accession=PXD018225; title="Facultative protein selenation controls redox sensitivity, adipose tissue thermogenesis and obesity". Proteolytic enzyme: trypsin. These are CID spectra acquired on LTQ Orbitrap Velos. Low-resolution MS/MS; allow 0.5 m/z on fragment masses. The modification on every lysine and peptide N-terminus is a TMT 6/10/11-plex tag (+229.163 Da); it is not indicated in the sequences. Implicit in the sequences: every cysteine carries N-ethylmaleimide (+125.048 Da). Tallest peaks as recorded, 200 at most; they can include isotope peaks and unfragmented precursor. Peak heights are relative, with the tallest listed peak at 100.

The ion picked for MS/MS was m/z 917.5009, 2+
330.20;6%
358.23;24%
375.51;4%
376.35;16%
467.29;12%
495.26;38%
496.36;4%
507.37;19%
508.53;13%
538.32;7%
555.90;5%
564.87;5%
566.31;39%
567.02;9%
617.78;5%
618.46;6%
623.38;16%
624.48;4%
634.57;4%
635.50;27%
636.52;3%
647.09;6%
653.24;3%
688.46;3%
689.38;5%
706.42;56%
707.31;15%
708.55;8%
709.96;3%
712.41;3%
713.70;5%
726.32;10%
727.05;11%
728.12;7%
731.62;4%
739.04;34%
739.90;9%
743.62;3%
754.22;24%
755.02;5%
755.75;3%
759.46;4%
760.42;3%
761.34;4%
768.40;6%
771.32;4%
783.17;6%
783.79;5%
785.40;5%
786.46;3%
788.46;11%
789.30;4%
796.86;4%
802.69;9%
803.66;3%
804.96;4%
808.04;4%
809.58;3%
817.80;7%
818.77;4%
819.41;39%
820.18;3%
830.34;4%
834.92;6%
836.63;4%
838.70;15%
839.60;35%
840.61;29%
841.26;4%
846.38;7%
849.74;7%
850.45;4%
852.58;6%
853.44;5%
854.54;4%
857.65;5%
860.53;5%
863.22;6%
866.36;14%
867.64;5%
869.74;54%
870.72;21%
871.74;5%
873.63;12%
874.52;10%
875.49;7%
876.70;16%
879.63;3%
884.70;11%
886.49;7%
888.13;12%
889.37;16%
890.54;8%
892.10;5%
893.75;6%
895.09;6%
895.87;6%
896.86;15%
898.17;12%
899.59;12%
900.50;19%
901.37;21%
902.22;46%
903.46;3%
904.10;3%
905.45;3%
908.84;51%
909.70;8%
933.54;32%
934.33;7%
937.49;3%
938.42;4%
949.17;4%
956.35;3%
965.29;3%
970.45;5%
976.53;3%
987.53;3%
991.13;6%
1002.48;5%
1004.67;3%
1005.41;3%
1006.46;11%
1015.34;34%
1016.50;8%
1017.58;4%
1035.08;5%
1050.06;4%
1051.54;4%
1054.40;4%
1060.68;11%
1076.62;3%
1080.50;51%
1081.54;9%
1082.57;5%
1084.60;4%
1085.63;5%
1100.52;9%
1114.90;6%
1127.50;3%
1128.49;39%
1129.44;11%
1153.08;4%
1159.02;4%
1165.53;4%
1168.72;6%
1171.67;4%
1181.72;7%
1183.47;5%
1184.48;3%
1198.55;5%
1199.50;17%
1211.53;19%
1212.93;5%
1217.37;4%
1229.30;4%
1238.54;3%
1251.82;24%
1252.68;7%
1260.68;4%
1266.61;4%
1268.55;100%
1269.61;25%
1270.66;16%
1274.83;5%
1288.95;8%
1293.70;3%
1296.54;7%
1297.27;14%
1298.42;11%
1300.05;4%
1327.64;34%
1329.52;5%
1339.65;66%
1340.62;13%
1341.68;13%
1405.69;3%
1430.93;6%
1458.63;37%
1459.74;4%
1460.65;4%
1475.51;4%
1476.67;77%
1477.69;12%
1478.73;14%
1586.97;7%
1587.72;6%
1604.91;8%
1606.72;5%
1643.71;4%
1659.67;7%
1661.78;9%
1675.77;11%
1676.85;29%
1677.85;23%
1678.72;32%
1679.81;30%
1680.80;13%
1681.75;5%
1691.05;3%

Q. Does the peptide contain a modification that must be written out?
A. No modification to report.

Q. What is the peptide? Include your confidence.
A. QHAGMFNIAQMK (secure, 99%)

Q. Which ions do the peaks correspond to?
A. a1 at 330.20, b1 or y1-H2O at 358.23, y1 at 376.35, a2 or y6(2+) at 467.29, b2 at 495.26, b2+i at 496.36, y2 at 507.37, a3 at 538.32, b3 at 566.31, b4 at 623.38, b4+i at 624.48, y4-NH3 at 689.38, y4 at 706.42, y4+i at 707.31, a5 at 726.32, y11(2+) at 739.04, b5 at 754.22, b5+i at 755.02, y5 at 819.41, b6 at 901.37, precursor-H2O(2+) at 908.84, y6 at 933.54, b7 at 1015.34, b7+i at 1016.50, y7 at 1080.50, y7+i at 1081.54, a8 at 1100.52, b8 at 1128.49, b8+i at 1129.44, b9 at 1199.50, y8 at 1211.53, y9 at 1268.55, y9+i at 1269.61, b10 at 1327.64, y10 at 1339.65, y10+i at 1340.62, b11 at 1458.63, y11 at 1476.67, y11+i at 1477.69

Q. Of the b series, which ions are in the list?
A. b2, b3, b4, b5, b6, b7, b8, b9, b10 and b11.

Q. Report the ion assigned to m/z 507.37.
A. m/z 507.37 is assigned as y2, that is, the last 2 residues (MK), charge 1+.

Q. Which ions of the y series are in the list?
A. y1, y2, y4, y5, y6, y7, y8, y9, y10 and y11.